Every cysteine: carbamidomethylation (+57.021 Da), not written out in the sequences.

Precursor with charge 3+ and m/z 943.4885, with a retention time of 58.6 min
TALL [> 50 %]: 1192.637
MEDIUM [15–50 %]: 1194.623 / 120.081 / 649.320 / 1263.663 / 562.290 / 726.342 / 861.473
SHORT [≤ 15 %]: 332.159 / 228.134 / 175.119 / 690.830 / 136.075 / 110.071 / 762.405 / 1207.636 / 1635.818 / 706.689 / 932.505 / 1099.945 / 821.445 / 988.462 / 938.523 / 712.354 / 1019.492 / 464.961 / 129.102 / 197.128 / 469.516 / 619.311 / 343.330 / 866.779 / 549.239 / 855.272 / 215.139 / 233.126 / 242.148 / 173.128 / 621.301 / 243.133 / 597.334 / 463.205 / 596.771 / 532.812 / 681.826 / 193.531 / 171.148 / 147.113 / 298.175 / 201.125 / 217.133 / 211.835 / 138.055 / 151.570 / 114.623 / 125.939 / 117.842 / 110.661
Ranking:
1. NLNPHSTMDSILGALAPYAVLSSSNVR picked at isotope +1	very likely, 90%
Chemical formula: C122H199N35O40S | Matched intensity: 59% | Backbone bonds with an ion: 13 of 26 | Protein's organism: Homo sapiens | Observed mass: 2827.444 Da (M+1 peak)
Peak identities: 175.119 -> y1 | 562.290 -> y5 | 649.320 -> y6 | 762.405 -> y7 | 861.473 -> y8 | 932.505 -> y9 | 1192.637 -> y11 | 1263.663 -> y12 | 228.134 -> b2 | 332.159 -> b6^2+ | 549.239 -> b10^2+ | 690.830 -> b13^2+ | 726.342 -> b14^2+ | 1635.818 -> b16 | 596.771 -> b11-18^2+ | 681.826 -> b13-18^2+ | 242.148 -> internal LGA | 110.071 -> imm H | 136.075 -> imm Y

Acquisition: The sample comes from Homo sapiens. The protease here was trypsin. MS2 fragmentation method: HCD.